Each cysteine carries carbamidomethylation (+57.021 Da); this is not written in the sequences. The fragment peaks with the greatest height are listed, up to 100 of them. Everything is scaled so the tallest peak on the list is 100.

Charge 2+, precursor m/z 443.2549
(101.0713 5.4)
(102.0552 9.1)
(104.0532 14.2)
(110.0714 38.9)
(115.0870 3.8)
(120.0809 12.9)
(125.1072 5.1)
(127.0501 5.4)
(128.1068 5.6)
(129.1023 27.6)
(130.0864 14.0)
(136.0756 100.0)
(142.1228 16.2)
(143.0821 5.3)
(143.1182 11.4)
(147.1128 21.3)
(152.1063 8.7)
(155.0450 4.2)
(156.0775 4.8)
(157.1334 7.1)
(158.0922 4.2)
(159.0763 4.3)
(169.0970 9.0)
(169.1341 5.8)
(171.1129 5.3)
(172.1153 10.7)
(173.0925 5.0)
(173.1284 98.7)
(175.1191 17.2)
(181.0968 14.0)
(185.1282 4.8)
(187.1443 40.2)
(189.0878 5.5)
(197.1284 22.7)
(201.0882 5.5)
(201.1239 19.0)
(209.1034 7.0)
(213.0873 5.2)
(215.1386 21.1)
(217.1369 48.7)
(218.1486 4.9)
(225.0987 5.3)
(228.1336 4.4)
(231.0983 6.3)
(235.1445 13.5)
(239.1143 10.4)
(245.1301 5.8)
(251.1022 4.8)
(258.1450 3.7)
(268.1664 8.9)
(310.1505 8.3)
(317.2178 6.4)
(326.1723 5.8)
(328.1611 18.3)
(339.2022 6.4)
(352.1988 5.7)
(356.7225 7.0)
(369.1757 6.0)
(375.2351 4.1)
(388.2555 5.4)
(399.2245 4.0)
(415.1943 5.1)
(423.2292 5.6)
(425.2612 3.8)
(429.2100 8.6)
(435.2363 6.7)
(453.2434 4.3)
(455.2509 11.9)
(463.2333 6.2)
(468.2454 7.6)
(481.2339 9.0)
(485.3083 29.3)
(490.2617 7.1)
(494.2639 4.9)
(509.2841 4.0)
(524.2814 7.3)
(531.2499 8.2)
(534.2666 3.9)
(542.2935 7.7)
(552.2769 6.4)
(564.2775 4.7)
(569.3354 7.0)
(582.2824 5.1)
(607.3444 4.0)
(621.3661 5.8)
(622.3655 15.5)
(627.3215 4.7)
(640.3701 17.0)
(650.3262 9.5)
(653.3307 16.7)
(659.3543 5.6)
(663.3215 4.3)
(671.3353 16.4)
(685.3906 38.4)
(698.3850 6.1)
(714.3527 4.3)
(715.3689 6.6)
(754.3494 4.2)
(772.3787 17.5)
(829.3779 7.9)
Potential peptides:
1. SIAEPAVAK: 0.90
Chemical formula: C39H68N10O13 | Intensity explained: 25% | Cleavages seen: 6 of 8 | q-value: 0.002 | Precursor neutral mass: 884.495 Da | Order not shown by the fragments: S1-I2, A3-E4
Fragment matches:
147.11,y1
218.15,y2
317.22,y3
388.26,y4
485.31,y5
685.39,y7
201.12,b2
129.10,y1-H2O
130.09,y1-NH3
173.13,a2
268.17,internal PAV
339.20,internal PAVA
369.18,internal AEPA
102.06,E immonium

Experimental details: The peptides come from proteins digested with trypsin. Fragmentation | HCD.